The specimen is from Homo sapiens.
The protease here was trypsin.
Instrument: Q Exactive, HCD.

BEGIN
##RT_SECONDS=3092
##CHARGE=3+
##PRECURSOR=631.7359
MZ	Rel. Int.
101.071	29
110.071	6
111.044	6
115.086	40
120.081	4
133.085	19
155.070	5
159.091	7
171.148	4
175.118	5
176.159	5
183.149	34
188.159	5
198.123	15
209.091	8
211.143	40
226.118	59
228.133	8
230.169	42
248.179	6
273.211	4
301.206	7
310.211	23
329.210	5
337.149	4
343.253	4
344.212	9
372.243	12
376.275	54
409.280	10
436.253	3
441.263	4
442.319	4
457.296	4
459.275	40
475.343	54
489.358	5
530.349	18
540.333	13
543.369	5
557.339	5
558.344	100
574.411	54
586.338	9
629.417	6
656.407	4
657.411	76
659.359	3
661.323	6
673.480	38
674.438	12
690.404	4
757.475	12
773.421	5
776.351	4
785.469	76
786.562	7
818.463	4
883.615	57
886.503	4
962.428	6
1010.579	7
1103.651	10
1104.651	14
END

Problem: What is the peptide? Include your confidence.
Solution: (+229.16)-AASVVQPQPLVVVK(+229.16)
Confidence: 0.99

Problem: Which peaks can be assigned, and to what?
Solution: 376.275 -> y1; 475.343 -> y2; 574.411 -> y3; 673.480 -> y4; 786.562 -> y5; 883.615 -> y6; 301.206 -> b1; 372.243 -> b2; 459.275 -> b3; 558.344 -> b4; 657.411 -> b5; 785.469 -> b6; 1010.579 -> b8; 441.263 -> b3-H2O; 540.333 -> b4-H2O; 273.211 -> a1; 530.349 -> a4; 629.417 -> a5; 757.475 -> a6; 183.149 -> PL-CO internal; 198.123 -> QP-CO internal; 211.143 -> PL internal; 226.118 -> QP internal; 228.133 -> VQ internal; 310.211 -> PLV internal; 409.280 -> PLVV internal; 436.253 -> PQPL internal; 101.071 -> immonium Q; 230.169 -> intact tag
Apparently also in the isolation window: (+229.16)-LVTM(+15.99)QIWDTAGQER (3+, m/z 631.67): 175.118 -> y1; 442.319 -> b2; 543.369 -> b3; 661.323 -> y6; 690.404 -> b4; 776.351 -> y7; 818.463 -> b5; 962.428 -> y8